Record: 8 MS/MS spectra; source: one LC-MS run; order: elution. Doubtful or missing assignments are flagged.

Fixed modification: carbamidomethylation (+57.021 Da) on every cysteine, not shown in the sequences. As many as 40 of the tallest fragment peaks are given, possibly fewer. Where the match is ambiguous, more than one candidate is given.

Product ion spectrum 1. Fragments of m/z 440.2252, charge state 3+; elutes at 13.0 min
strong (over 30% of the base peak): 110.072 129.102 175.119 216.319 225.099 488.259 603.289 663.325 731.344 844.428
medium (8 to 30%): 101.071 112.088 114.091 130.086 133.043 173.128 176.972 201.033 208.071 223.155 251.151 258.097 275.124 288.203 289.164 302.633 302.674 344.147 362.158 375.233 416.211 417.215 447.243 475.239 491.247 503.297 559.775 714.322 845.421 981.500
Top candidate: LSHHLQN(deam)AQNR (fairly high)
Assignments: 101.071 -> imm Q, 110.072 -> imm H, 112.088 -> imm R-NH3, 173.128 -> a2+, 175.119 -> y1+, 223.155 -> internal HL-CO, 225.099 -> internal SH, 251.151 -> internal HL, 275.124 -> internal HH, 289.164 -> y2+, 344.147 -> internal SHH-H2O, 362.158 -> internal SHH, 416.211 -> b7++, 417.215 -> y3+, 447.243 -> a4+, 475.239 -> b4+, 488.259 -> y4+, 491.247 -> y8++, 559.775 -> y9++, 603.289 -> y5+, 714.322 -> y6-NH3+, 731.344 -> y6+, 844.428 -> y7+, 981.500 -> y8+

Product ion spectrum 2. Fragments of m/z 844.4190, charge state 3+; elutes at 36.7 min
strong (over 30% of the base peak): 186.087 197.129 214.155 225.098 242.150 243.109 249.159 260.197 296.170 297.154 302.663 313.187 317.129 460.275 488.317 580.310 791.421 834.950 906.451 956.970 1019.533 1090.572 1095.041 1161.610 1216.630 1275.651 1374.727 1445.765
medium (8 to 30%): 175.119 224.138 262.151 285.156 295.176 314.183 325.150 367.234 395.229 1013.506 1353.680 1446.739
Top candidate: ANGVYICGVAATHSWQQQVAELK selected as M+1 (fairly high)
Assignments: 186.087 -> b2+, 225.098 -> b3-H2O+, 242.150 -> internal VAA, 243.109 -> b3+, 260.197 -> y2+, 317.129 -> internal CGV, 325.150 -> b4-NH3+, 460.275 -> y4+, 956.970 -> y17++, 1013.506 -> y18++, 1095.041 -> y19++, 1216.630 -> y10+, 1353.680 -> y11+

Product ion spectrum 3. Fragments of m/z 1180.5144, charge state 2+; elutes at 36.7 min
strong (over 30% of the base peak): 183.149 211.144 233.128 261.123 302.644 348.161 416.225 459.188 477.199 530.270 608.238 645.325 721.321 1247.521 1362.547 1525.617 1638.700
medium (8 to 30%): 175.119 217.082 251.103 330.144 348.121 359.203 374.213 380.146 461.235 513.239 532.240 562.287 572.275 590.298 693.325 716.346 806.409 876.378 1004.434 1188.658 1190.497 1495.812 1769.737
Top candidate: LPYSEMLYDGGEQCWNGPSR selected as M+1 (high)
Assignments: 175.119 -> y1+, 183.149 -> a2+, 211.144 -> b2+, 217.082 -> internal SE, 233.128 -> internal PY-CO, 251.103 -> internal YS, 261.123 -> internal PY, 348.121 -> internal SEM, 359.203 -> y3+, 374.213 -> b3+, 380.146 -> internal YSE, 416.225 -> y4+, 461.235 -> b4+, 477.199 -> internal PYSE, 513.239 -> y5-NH3+, 530.270 -> y5+, 572.275 -> b5-H2O+, 608.238 -> internal PYSEM, 693.325 -> a6+, 716.346 -> y6+, 721.321 -> b6+, 876.378 -> y7+, 1004.434 -> y8+, 1190.497 -> y10+, 1247.521 -> y11+, 1362.547 -> y12+, 1525.617 -> y13+, 1638.700 -> y14+, 1769.737 -> y15+

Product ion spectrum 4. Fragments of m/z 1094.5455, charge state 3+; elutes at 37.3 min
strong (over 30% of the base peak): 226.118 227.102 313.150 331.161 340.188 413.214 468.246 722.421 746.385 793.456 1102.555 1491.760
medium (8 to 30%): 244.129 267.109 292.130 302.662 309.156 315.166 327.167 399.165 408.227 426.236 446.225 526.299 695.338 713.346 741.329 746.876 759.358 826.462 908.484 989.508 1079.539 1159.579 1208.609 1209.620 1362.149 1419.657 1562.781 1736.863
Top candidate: GSVSLNSMSTLPEIQSSAPWDGKDAPVIHEK selected as M+1 (fairly high)
Assignments: 226.118 -> b3-H2O+, 227.102 -> internal PE, 244.129 -> b3+, 267.109 -> internal HE, 313.150 -> b4-H2O+, 315.166 -> internal SLN, 331.161 -> b4+, 340.188 -> internal LPE, 399.165 -> internal PWD, 413.214 -> y3+, 426.236 -> b5-H2O+, 468.246 -> internal PEIQ, 526.299 -> y4+, 722.421 -> y6+, 746.385 -> y13++, 793.456 -> y7+, 908.484 -> y8+, 989.508 -> y18++, 1102.555 -> y20++, 1209.620 -> y22++, 1491.760 -> y13+, 1736.863 -> y16+

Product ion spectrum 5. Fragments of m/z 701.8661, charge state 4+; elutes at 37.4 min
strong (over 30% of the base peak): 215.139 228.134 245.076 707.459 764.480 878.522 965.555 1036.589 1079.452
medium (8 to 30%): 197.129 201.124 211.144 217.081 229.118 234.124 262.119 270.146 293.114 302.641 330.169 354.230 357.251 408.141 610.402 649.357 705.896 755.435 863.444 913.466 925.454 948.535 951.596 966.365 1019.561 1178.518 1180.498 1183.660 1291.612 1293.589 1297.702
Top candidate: TLDEYEGDKEIVLNFASNGPPRPLK selected as M+2 (high)
Assignments: 197.129 -> b2-H2O+, 201.124 -> internal LD-CO, 211.144 -> internal PL, 215.139 -> b2+, 217.081 -> internal DE-CO, 228.134 -> internal LN, 229.118 -> internal LD, 234.124 -> internal NF-CO, 245.076 -> internal DE, 262.119 -> internal NF, 293.114 -> internal EY, 330.169 -> b3+, 354.230 -> y6++, 357.251 -> y3+, 408.141 -> internal DEY, 610.402 -> y5+, 649.357 -> y12++, 705.896 -> y13++, 707.459 -> y6+, 755.435 -> y14++, 764.480 -> y7+, 863.444 -> y23+++, 878.522 -> y8+, 948.535 -> y9-NH3+, 965.555 -> y9+, 1019.561 -> y10-NH3+, 1036.589 -> y10+, 1180.498 -> b10+, 1183.660 -> y11+, 1293.589 -> b11+, 1297.702 -> y12+

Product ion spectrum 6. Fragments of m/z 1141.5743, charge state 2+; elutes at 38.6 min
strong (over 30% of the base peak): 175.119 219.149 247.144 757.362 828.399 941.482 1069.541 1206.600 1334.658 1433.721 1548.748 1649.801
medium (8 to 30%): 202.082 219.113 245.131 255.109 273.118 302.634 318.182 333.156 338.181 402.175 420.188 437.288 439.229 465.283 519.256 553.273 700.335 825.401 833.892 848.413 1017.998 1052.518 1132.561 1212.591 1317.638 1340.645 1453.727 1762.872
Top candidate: VFANSLTDVQHQLAGFNTYR selected as M+1 (high)
Assignments: 175.119 -> y1+, 202.082 -> internal NS, 219.113 -> internal FA, 219.149 -> a2+, 247.144 -> b2+, 255.109 -> internal ANS-H2O, 273.118 -> internal ANS, 318.182 -> b3+, 333.156 -> internal FAN, 338.181 -> y2+, 420.188 -> internal FANS, 439.229 -> y3+, 519.256 -> b5+, 553.273 -> y4+, 700.335 -> y5+, 757.362 -> y6+, 825.401 -> y14++, 828.399 -> y7+, 848.413 -> b8+, 941.482 -> y8+, 1017.998 -> y18++, 1052.518 -> y9-NH3+, 1069.541 -> y9+, 1132.561 -> parent-NH3++, 1206.600 -> y10+, 1212.591 -> b11+, 1317.638 -> y11-NH3+, 1334.658 -> y11+, 1340.645 -> b12+, 1433.721 -> y12+, 1548.748 -> y13+, 1649.801 -> y14+, 1762.872 -> y15+

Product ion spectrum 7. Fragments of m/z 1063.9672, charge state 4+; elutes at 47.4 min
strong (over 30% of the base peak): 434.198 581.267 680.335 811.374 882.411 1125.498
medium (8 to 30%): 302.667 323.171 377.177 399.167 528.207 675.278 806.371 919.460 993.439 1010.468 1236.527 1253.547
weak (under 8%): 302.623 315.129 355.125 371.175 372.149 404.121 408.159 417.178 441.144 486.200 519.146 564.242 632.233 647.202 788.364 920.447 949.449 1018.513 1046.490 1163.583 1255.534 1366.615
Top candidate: EGVMEFLLVNHPLDCPICDQGGECDLQDQAMVFGSDR selected as M+1 (low) or EGVMEFLLVN(deam)HPLDCPICDQGGECDLQDQAMVFGSDR (very low) or EGVMEFLLVNHPLDCPICDQ(deam)GGECDLQDQAMVFGSDR (very low)
Assignments (first sequence): 315.129 -> internal DQA, 371.175 -> internal CPI, 372.149 -> internal QDQ, 377.177 -> y3+, 399.167 -> b4-H2O+, 404.121 -> internal CDQ, 408.159 -> internal MEF, 417.178 -> b4+, 434.198 -> y4+, 486.200 -> internal PLDC, 528.207 -> b5-H2O+, 564.242 -> y5-NH3+, 581.267 -> y5+, 675.278 -> b6-H2O+, 680.335 -> y6+, 788.364 -> b7-H2O+, 806.371 -> b7+, 811.374 -> y7+, 882.411 -> y8+, 919.460 -> b8+, 993.439 -> y9-NH3+, 1010.468 -> y9+, 1018.513 -> b9+, 1125.498 -> y10+, 1236.527 -> y11-NH3+, 1253.547 -> y11+

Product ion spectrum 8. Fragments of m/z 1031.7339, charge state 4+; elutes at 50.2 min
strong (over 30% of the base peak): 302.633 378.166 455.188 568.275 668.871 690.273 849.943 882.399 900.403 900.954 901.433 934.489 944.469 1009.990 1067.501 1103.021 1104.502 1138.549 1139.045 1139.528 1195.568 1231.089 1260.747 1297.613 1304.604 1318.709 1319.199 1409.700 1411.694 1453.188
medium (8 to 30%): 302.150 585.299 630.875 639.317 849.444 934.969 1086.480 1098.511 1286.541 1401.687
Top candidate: QQSQLAEDWMSPIFANAADMSGWVGSHMEQLRPTFR selected as M+2 (fairly high)
Assignments: 455.188 -> b4-NH3+, 568.275 -> b5-NH3+, 585.299 -> b5+, 639.317 -> b6-NH3+, 882.399 -> b8-H2O+, 900.403 -> b8+, 900.954 -> y15++, 944.469 -> y16++, 1009.990 -> y17++, 1067.501 -> y18++, 1086.480 -> b9+, 1103.021 -> y19++, 1138.549 -> y20++, 1139.045 -> y20++ isotope, 1195.568 -> y21++, 1231.089 -> y22++, 1286.541 -> b11-H2O+, 1304.604 -> y23++, 1401.687 -> y11+, 1409.700 -> y25++, 1453.188 -> y26++

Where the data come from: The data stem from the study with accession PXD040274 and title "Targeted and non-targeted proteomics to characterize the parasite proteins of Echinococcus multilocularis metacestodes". Source species: Echinococcus multilocularis. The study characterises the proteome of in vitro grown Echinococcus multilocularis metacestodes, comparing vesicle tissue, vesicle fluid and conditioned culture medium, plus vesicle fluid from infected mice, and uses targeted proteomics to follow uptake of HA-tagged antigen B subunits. The sample: material: metacestode vesicle tissue; method: nanoLC C18, Q Exactive, data-dependent label-free. The proteins underwent trypsin digestion. Fragmentation = HCD.